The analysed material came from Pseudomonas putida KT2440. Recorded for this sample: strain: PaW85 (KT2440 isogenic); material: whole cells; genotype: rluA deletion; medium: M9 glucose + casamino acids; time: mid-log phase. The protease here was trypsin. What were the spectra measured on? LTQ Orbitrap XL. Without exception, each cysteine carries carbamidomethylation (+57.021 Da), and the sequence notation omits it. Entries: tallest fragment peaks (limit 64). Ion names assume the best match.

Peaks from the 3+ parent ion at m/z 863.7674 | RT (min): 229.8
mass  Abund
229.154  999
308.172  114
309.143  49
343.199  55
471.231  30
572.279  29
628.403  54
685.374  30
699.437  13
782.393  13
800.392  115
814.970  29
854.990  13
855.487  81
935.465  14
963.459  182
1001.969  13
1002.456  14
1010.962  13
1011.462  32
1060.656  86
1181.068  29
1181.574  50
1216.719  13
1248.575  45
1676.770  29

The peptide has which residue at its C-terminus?
L/I, leucine or isoleucine.

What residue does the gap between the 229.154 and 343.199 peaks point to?
The gap is 114.045, which matches asparagine (N), residue mass 114.043.

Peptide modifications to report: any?
The answer is no.

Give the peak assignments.
y2 +PL: 229.154
y3 +N: 343.199
b3 +GLH: 308.172
b4 +Y: 471.231
b5 +T: 572.279
b6 +L: 685.374
b7 +D: 800.392
b8 +Y: 963.459
b11 +PGM: 1248.575
b15: 1676.770
b18++ +KDT: 1010.962
b21++ +ILN: 1181.068
b7-H2O: 782.393
b18-H2O++: 1001.969
b18-NH3++: 1002.456
a8: 935.465
b18++ iso1: 1011.462
b21++ iso1: 1181.574

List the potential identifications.
GLHYTLDYPGMLDEAKDTILNPL
How sure: high, 99%
Next best: -

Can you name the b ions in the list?
b3, b4, b5, b6, b7, b8, b11, b15, b18 and b21.